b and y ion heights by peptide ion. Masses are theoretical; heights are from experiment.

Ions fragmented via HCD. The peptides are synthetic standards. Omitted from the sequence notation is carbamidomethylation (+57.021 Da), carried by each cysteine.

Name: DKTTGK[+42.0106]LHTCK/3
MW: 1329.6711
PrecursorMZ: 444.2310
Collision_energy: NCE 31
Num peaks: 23
147.1128 21 y1
244.1292 40 b2
273.1287 17 y4^2
307.1435 34 y2
329.6707 5 y5^2
345.1768 14 b3
408.1911 64 y3
414.7234 16 y6^2
443.2342 60 y7^2
446.2245 2 b4
462.2509 2 b8^2
493.7580 100 y8^2
512.7747 2 b9^2
544.2819 86 y9^2
545.2501 69 y4
592.7900 3 b10^2
608.3293 7 y10^2
658.3341 45 y5
673.3515 5 b6
786.4356 2 b7
828.4396 11 y6
885.4611 62 y7
986.5088 9 y8

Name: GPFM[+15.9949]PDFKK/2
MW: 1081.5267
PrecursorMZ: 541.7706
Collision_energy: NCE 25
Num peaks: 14
147.1128 21 y1
155.0815 22 b2
275.2078 8 y2
302.1499 25 b3
422.2762 23 y3
449.1853 51 b4
464.7335 15 y7^2
513.2599 25 y8^2
634.3559 100 y5
661.2650 15 b6
781.3913 33 y6
808.3334 8 b7
928.4597 34 y7
936.4284 16 b8

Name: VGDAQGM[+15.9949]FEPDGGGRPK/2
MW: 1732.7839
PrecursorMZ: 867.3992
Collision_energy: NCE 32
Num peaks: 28
147.1128 1 y1
157.0972 2 b2
244.1656 9 y2
272.1241 22 b3
343.1612 13 b4
400.2667 2 y3
457.2881 3 y4
471.2198 9 b5
514.3096 5 y5
528.2413 3 b6
571.3311 55 y6
632.2930 5 y12^2
675.2767 3 b7
686.3580 6 y7
696.3223 5 y13^2
731.8408 8 y14^2
783.4108 100 y8
794.3464 2 b16^2
817.8650 5 y16^2
822.3451 3 b8
912.4534 18 y9
951.3876 6 b9
1059.5217 29 y10
1163.4674 2 b11
1206.5571 4 y11
1263.5786 19 y12
1391.6372 1 y13
1490.6328 1 b15

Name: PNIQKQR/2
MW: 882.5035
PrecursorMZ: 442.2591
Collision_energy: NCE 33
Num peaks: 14
175.1190 35 y1
212.1030 93 b2
280.1692 4 y4^2
303.1775 15 y2
325.1870 14 b3
336.7112 6 y5^2
393.7327 19 y6^2
431.2725 35 y3
453.2456 4 b4
559.3311 72 y4
581.3406 2 b5
672.4152 80 y5
709.3992 2 b6
786.4581 100 y6

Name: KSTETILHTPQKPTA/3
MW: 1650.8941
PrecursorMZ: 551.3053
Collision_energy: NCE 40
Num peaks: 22
191.1026 29 y2
216.1343 10 b2
288.1554 100 y3
317.1819 3 b3
321.1845 11 y6^2
416.2504 35 y4
440.2378 2 y8^2
446.2245 10 b4
455.7533 10 b8^2
506.2771 5 b9^2
544.3090 3 y5
547.2722 8 b5
553.3218 2 y10^2
618.8328 2 b11^2
641.3617 31 y6
660.3563 16 b6
742.4094 8 y7
773.4404 24 b7
879.4683 5 y8
910.4993 3 b8
992.5524 2 y9
1011.5469 3 b9

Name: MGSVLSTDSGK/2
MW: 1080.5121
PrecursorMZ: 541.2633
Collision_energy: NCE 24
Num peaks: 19
189.0692 22 b2
204.1343 2 y2
276.1013 22 b3
291.1663 7 y3
354.1821 3 y7^2
375.1697 17 b4
403.7163 1 y8^2
406.1932 4 y4
447.2324 4 y9^2
475.7431 2 y10^2
488.2537 12 b5
507.2409 13 y5
575.2858 2 b6
594.2729 79 y6
707.3570 100 y7
791.3604 2 b8
806.4254 21 y8
893.4575 26 y9
950.4789 47 y10

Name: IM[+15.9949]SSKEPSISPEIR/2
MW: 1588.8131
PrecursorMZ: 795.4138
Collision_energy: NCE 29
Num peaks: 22
175.1190 5 y1
261.1267 14 b2
288.2030 17 y2
348.1588 8 b3
435.1908 4 b4
514.2984 9 y4
563.2858 6 b5
578.3220 1 y10^2
601.3304 16 y5
621.8381 2 y11^2
665.3541 15 y12^2
692.3284 29 b6
714.4145 2 y6
738.8718 18 y13^2
801.4465 4 y7
898.4993 100 y8
989.4972 5 b9
1027.5419 35 y9
1155.6368 9 y10
1242.6688 6 y11
1302.6246 4 b12
1329.7009 17 y12

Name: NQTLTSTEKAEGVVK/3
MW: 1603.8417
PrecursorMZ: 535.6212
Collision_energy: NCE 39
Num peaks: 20
147.1128 100 y1
243.1088 41 b2
246.1812 66 y2
344.1565 6 b3
345.2496 5 y3
365.7265 13 y7^2
402.2711 41 y4
430.2478 3 y8^2
480.7717 22 y9^2
524.2877 41 y10^2
531.3137 27 y5
574.8115 53 y11^2
602.3508 77 y6
631.3535 13 y12^2
681.8774 8 y13^2
730.4457 48 y7
859.4883 25 y8
960.5360 22 y9
1047.5681 23 y10
1148.6157 24 y11

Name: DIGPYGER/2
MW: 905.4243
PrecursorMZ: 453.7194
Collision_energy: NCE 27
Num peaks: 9
175.1190 3 y1
229.1183 16 b2
286.1397 4 b3
311.1532 20 y5^2
339.6639 25 y6^2
361.1830 9 y3
524.2463 13 y4
621.2991 17 y5
678.3206 100 y6

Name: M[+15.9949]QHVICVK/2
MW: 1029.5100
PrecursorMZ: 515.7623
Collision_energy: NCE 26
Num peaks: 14
147.1128 45 y1
246.1812 18 y2
276.1013 36 b2
378.2153 55 y6^2
393.1753 18 b6^2
406.2119 36 y3
413.1602 27 b3
512.2286 27 b4
519.2960 45 y4
618.3643 45 y5
625.3126 27 b5
755.4233 100 y6
785.3433 27 b6
884.4117 27 b7

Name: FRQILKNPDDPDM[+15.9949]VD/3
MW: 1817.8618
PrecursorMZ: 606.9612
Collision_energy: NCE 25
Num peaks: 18
134.0448 13 y1
233.1132 21 y2
304.1768 1 b2
380.1486 2 y3
393.7529 2 b6^2
450.7743 4 b7^2
545.3195 4 b4
556.8142 5 b9^2
592.2283 2 y5
614.3276 44 b10^2
658.4035 8 b5
662.8541 2 b11^2
720.3675 53 b12^2
786.4985 2 b6
793.8852 100 b13^2
843.4194 13 b14^2
900.5414 1 b7
1227.6481 2 b10